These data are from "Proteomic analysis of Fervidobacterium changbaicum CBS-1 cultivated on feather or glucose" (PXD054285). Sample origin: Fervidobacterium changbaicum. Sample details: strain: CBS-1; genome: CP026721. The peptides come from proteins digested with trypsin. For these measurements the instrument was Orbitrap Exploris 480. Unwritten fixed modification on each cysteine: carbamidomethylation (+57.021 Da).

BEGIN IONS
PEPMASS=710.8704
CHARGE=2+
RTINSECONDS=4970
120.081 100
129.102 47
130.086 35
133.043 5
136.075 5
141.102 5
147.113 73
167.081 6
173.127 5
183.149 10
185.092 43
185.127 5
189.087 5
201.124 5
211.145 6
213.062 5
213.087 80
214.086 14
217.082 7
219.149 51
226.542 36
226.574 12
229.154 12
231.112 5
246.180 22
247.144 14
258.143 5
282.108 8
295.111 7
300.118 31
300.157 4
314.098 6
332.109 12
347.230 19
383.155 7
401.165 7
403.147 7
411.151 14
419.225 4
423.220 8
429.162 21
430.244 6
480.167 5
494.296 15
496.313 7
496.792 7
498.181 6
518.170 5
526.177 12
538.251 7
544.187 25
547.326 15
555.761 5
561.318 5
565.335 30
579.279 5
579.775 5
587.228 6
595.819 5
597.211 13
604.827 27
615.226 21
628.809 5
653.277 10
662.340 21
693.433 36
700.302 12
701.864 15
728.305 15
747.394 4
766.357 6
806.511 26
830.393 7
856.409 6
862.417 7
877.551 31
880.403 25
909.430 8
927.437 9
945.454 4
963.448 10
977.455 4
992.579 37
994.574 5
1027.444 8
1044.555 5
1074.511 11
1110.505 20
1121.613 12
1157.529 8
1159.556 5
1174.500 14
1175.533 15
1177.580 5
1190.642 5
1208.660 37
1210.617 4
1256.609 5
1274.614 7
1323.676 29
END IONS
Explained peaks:
| m/z | ion |
|---|---|
| 147.113 | y1 |
| 246.180 | y2 |
| 347.230 | y3 |
| 494.296 | y4 |
| 565.335 | y5 |
| 693.433 | y6 |
| 806.511 | y7 |
| 877.551 | y8 |
| 992.579 | y9 |
| 496.792 | y9(2+) |
| 1121.613 | y10 |
| 561.318 | y10(2+) |
| 1208.660 | y11 |
| 604.827 | y11(2+) |
| 1323.676 | y12 |
| 662.340 | y12(2+) |
| 213.087 | b2 |
| 300.118 | b3 |
| 429.162 | b4 |
| 544.187 | b5 |
| 615.226 | b6 |
| 728.305 | b7 |
| 856.409 | b8 |
| 927.437 | b9 |
| 1074.511 | b10 |
| 1274.614 | b12 |
| 129.102 | y1-18 |
| 130.086 | y1-17 |
| 229.154 | y2-17 |
| 547.326 | y5-18 |
| 1190.642 | y11-18 |
| 595.819 | y11-18(2+) |
| 282.108 | b3-18 |
| 411.151 | b4-18 |
| 526.177 | b5-18 |
| 597.211 | b6-18 |
| 909.430 | b9-18 |
| 1157.529 | b11-18 |
| 579.279 | b11-18(2+) |
| 579.775 | b11-17(2+) |
| 1256.609 | b12-18 |
| 628.809 | b12-18(2+) |
| 185.092 | a2 |
| 401.165 | a4 |
| 587.228 | a6 |
| 701.864 | parent-18(2+) |
| 173.127 | int(TV-28) |
| 185.127 | int(AL) |
| 189.087 | int(SE-28) |
| 201.124 | int(TV) |
| 217.082 | int(SE) |
| 300.157 | int(DAL) |
| 314.098 | int(DSE-18) |
| 332.109 | int(DSE) |
| 403.147 | int(SEDA) |
| 120.081 | immonium F |
ID: PDSEDALKAFTVK (confident)
PTMs: none
Molecular formula: C63H101N15O22
Calculated monoisotopic mass: 1419.7246 Da
Matched intensity: 72%
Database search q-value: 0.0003
Source protein: BMP family ABC transporter substrate-binding protein (CBS1_08005, A0ABX5QT34)
Protein's organism: Fervidobacterium changbaicum
Observed mass: 1419.726 Da
Cleavage: one end was not made by the enzyme